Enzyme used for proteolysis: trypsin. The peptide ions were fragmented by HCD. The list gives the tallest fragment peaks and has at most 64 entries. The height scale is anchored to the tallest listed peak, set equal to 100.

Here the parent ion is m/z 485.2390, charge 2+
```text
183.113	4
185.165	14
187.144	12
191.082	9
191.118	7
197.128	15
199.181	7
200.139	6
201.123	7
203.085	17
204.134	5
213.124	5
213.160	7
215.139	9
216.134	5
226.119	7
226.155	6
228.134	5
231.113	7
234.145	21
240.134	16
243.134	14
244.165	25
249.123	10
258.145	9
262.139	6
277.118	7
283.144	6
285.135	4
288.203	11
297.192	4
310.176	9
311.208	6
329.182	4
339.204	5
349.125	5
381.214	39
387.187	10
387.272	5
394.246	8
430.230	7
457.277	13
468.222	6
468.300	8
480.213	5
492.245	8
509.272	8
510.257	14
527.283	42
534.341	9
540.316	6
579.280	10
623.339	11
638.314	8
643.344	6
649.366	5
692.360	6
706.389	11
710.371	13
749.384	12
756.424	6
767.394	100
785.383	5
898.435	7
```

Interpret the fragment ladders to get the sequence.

Precursor m/z 485.2390 at 2+ works out to 968.463 Da neutral mass.

From the C-terminus, the y series, with water plus one proton (19.018) as its origin:
y2 234.145: +215.127 = possibly K + S
y3 381.214: +147.069 = F
y4 510.257: +129.043 = E
y5 623.339: +113.082 = L/I
y6 710.371: +87.032 = S
y7 767.394: +57.023 = G
y8 898.435: +131.041 = M
From the end of the y ladder to the whole peptide (MH+): 71.04 = A

Together the steps give AMGSLEF[215.127 Da], with each open stretch written as its mass. Each L may be isoleucine.

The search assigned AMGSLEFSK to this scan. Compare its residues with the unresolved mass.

Gap 215.127 -> SK (215.127)
Whole peptide: calculated 968.464 Da, measured 968.463.

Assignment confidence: near certain, 99%
Explained peaks: {"234.145": "y2", "381.214": "y3", "510.257": "y4", "623.339": "y5", "710.371": "y6", "767.394": "y7", "898.435": "y8", "203.085": "b2", "216.134": "y2-H2O", "492.245": "y4-H2O", "692.360": "y6-H2O", "749.384": "y7-H2O", "240.134": "internal GSL-H2O", "258.145": "internal GSL", "387.187": "internal GSLE"}